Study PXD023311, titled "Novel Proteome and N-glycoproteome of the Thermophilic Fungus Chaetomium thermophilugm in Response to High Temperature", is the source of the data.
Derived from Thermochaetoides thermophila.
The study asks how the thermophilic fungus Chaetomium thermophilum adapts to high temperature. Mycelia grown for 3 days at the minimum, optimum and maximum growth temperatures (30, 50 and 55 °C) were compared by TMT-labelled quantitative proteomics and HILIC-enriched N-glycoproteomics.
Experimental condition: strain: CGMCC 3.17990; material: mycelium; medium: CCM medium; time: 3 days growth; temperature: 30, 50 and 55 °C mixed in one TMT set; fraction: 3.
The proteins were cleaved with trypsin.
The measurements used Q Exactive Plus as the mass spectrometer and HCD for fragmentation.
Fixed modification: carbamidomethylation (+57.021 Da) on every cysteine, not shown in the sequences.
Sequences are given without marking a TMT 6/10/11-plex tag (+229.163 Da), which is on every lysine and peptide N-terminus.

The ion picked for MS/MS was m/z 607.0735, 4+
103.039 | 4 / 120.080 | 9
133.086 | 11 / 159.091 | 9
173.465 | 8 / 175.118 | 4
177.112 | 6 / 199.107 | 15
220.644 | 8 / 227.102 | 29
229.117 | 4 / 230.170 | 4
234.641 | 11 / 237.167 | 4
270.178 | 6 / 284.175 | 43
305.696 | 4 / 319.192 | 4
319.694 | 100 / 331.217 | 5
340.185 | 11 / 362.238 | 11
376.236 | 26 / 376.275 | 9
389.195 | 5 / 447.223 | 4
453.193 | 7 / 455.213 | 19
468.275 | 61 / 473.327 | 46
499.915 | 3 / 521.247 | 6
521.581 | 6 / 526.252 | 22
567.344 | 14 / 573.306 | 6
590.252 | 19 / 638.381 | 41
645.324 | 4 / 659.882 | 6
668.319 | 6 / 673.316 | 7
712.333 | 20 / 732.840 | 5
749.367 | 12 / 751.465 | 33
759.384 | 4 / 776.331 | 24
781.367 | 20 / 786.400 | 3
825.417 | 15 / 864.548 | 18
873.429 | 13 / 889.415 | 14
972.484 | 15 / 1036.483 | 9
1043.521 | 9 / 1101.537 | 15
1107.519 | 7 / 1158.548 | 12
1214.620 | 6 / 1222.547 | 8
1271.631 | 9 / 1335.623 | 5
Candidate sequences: {"THVALLPELDAFLWHMM[Oxidation]R": "55%", "THVALLPELDAFLWHM[Oxidation]MR": "45%"}
Species: Chaetomium thermophilum | Measured neutral mass: 2424.265 Da
Fragment assignments (best match): 175.118 (y1), 453.193 (y3), 227.102 (y3²⁺), 590.252 (y4), 776.331 (y5), 889.415 (y6), 1036.483 (y7), 1107.519 (y8), 1222.547 (y9), 1335.623 (y10), 668.319 (y10²⁺), 732.840 (y11²⁺), 781.367 (y12²⁺), 521.247 (y12³⁺), 331.217 (b1), 468.275 (b2), 234.641 (b2²⁺), 567.344 (b3), 284.175 (b3²⁺), 638.381 (b4), 319.694 (b4²⁺), 751.465 (b5), 376.236 (b5²⁺), 864.548 (b6), 659.882 (b10²⁺), 389.195 (y3-CH4SO), 526.252 (y4-CH4SO), 712.333 (y5-CH4SO), 825.417 (y6-CH4SO), 972.484 (y7-CH4SO), 1043.521 (y8-CH4SO), 1158.548 (y9-CH4SO), 1271.631 (y10-CH4SO), 749.367 (y12-CH4SO²⁺), 229.117 (internal-LD), 340.185 (internal-LPE), 447.223 (internal-LDAF), 455.213 (internal-PELD), 673.316 (internal-PELDAF), 120.080 (imm(F)), 159.091 (imm(W)), 230.170 (whole tag), 521.581 (y12³⁺ iso1)